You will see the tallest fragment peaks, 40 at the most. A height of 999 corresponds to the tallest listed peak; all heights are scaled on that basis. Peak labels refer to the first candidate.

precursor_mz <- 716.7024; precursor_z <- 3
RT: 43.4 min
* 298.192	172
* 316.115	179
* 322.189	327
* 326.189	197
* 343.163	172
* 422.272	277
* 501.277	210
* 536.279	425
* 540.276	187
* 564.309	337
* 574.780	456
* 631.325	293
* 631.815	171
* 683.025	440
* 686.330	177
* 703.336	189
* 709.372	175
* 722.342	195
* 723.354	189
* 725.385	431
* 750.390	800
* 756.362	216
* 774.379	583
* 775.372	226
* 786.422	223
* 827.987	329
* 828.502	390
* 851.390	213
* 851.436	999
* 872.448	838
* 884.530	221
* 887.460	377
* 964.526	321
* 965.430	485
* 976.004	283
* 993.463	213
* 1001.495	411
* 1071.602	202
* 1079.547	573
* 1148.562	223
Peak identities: 422.27 y3 +KFK, 725.39 y6 +TSD, 872.45 y7 +F, 1001.50 y8 +E, 1148.56 y9 +F, 574.78 y9²⁺, 631.33 y10²⁺ +I, 683.03 y17³⁺, 540.28 b5, 703.34 b6 +Y, 774.38 b7 +A, 887.46 b8 +L, 756.36 b7-H2O
ID: TPLNNYALIFEFTSDKFK - 0.99
Mods: none
Monoisotopic mass: 2147.0939 Da
Share of listed intensity explained: 37%
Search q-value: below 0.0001
Observed mass: 2147.085 Da
Order not fixed by the main ion series: P2-N5, T13-D15, K16-K18

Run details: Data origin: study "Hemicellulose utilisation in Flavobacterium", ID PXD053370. Material from Flavobacterium sp. F52 was analysed. Conditions of this sample: strain: DSM2064 (UW101); material: whole cells; medium: minimal A medium with xyloglucan. Proteolytic enzyme: trypsin. Note that the instrument was Orbitrap Fusion.